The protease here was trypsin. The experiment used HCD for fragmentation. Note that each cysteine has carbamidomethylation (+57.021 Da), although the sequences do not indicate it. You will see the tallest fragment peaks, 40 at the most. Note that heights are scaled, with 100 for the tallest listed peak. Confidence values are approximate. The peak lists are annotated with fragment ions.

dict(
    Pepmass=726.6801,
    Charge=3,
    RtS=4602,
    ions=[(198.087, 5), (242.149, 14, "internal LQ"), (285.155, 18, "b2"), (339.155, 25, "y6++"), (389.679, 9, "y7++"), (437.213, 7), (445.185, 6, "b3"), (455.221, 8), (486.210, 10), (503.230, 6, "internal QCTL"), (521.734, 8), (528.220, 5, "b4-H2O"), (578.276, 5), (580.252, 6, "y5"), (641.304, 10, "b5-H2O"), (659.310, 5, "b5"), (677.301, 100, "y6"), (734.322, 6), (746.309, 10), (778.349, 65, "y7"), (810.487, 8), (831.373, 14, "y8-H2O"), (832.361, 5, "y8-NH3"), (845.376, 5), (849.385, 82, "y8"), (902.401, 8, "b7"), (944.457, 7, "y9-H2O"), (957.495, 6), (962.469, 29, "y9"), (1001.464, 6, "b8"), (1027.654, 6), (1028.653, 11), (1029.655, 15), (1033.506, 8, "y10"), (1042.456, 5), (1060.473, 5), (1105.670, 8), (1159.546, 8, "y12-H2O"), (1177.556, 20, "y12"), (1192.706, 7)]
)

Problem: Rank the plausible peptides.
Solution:
1. (carb)-IQCTLQDVGSALATPCSSAR (99%)

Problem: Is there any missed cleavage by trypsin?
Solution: None present.

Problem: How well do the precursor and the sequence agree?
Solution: Theoretical m/z 726.6808; mass error -0.9 ppm.

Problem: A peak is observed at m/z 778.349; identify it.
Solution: m/z 778.349 is y7: the last 7 residues (TPCSSAR), charge 1+.